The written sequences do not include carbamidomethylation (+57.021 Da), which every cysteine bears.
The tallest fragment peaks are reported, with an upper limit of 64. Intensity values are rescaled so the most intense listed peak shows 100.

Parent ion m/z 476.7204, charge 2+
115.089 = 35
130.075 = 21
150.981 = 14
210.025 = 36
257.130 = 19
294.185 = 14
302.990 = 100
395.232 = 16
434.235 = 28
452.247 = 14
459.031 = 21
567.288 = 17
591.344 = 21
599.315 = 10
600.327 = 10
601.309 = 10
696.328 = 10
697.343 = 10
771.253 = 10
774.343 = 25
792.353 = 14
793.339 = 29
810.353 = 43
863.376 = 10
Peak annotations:
294.185,y2 +FK
395.232,y3 +T
452.247,y4 +G
567.288,y5 +D
696.328,y6 +E
810.353,y7 +N
257.130,b3 +AAN
434.235,y4-H2O
792.353,y7-H2O
793.339,y7-NH3
863.376,y8-H2O
115.089,a2
Candidate sequences:
1. AANEDGTFK, 99%
Calculated mass: 951.4298 Da; Bond coverage: 6 of 8; Order not shown by the fragments: F8-K9

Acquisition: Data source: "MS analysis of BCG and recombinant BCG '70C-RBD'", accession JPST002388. Sample conditions: organism: Mycobacterium bovis BCG; medium: Sauton medium; extract: SDS-PAGE gel band, in-gel trypsin digest. Proteolytic enzyme: trypsin. MS used: TripleTOF 5600.